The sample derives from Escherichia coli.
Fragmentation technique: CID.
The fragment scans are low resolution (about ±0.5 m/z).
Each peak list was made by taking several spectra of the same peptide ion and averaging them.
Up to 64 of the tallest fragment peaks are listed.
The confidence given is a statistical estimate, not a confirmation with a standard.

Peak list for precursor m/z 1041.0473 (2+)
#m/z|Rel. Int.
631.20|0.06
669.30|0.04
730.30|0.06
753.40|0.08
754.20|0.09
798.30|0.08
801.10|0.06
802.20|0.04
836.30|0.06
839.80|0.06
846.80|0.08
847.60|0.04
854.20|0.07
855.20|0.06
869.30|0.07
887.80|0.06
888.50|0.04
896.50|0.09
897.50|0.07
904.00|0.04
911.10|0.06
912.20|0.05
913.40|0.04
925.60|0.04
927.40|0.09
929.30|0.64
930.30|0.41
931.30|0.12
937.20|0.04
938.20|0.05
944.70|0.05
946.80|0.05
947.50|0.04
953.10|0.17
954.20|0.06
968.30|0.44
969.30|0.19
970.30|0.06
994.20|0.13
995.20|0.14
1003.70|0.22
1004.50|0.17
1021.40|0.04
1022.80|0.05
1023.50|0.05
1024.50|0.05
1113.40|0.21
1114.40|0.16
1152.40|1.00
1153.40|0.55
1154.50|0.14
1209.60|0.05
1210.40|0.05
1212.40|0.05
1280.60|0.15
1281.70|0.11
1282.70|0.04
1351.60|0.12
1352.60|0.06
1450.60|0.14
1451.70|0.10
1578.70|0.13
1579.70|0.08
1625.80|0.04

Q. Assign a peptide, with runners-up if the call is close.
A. KDVNPDEAVAIGAAVQGGVLTG
Match confidence: secure, 99%

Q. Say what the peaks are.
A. 631.20 -> y7+, 730.30 -> y8+, 929.30 -> y11+, 1113.40 -> y13+, 669.30 -> b6+, 798.30 -> b7+, 869.30 -> b8+, 968.30 -> b9+, 1152.40 -> b11+, 1209.60 -> b12+, 1280.60 -> b13+, 1351.60 -> b14+, 1450.60 -> b15+, 1578.70 -> b16+, 896.50 -> b19++, 953.10 -> b20++, 1003.70 -> b21++, 1021.40 -> b10-H2O+, 930.30 -> y11+ isotope, 969.30 -> b9+ isotope, 1114.40 -> y13+ isotope, 1153.40 -> b11+ isotope, 1281.70 -> b13+ isotope, 1352.60 -> b14+ isotope, 1451.70 -> b15+ isotope, 1579.70 -> b16+ isotope

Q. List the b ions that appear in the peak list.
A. b6, b7, b8, b9, b11, b12, b13, b14, b15, b16, b19, b20 and b21.

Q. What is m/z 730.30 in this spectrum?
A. The ion at m/z 730.30 is y8+, corresponding to the last 8 residues (VQGGVLTG), charge 1+.